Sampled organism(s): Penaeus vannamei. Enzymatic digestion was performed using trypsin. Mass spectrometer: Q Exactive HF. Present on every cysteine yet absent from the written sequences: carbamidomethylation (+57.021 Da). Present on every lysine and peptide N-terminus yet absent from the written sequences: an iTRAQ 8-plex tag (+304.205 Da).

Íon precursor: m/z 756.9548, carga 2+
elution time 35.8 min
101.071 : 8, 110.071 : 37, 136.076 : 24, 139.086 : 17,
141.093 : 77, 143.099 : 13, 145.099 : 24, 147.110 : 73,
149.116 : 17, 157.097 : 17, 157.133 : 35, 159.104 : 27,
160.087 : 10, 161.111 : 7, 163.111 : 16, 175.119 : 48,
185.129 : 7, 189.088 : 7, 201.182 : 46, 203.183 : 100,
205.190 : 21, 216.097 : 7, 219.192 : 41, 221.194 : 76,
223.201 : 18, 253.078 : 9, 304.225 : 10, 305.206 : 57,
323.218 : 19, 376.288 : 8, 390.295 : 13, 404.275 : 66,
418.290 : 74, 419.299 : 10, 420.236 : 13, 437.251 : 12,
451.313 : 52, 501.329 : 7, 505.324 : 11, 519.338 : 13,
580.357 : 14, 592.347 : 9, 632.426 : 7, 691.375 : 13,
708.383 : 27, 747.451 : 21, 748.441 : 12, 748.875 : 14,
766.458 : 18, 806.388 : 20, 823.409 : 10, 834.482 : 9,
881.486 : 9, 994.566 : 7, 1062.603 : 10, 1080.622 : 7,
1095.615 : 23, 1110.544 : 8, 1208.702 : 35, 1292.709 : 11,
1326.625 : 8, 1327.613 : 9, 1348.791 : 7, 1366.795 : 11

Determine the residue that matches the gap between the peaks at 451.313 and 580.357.
That is a gap of 129.044, so it matches glutamate (E) (residue mass 129.043).

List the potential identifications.
ITLDSVEK
Estimated probability: 99%

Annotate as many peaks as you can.
451.313,y1
580.357,y2
766.458,y4
881.486,y5
994.566,y6
1095.615,y7
418.290,b1
519.338,b2
632.426,b3
747.451,b4
834.482,b5
1062.603,b7
501.329,b2-H2O
390.295,a1
748.441,p-NH3(2+)

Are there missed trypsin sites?
No site was missed.

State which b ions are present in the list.
b1, b2, b3, b4, b5 and b7.

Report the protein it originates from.
Uncharacterized protein (C7M84_022160, A0A3R7PF32), residues 49 to 56.